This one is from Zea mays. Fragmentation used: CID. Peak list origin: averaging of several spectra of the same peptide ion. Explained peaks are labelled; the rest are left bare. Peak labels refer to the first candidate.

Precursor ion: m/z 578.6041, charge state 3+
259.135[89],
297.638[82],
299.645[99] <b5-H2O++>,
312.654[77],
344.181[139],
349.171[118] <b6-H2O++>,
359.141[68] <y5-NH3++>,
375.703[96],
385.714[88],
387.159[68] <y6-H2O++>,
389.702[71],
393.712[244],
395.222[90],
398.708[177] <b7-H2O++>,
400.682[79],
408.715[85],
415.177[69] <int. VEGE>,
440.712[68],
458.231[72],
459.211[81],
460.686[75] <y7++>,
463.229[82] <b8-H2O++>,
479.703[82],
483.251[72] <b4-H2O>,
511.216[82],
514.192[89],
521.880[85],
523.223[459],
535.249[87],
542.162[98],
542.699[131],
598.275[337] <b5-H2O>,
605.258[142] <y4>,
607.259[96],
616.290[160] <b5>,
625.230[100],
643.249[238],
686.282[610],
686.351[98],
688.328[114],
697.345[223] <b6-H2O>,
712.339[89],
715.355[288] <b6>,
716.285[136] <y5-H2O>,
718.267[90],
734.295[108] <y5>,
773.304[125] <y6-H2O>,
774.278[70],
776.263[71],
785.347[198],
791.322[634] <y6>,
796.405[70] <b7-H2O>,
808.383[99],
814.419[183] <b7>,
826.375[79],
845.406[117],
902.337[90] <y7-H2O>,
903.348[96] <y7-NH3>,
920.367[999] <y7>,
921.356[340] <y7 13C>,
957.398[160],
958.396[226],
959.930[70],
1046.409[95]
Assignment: EKKDDVVEGEDEWR (high)
Molecular formula: C73H112N20O29
Monoisotopic mass: 1732.7904 Da
Share of listed intensity explained: 48%
Residues the ladder does not order: E1-D5, D11-R14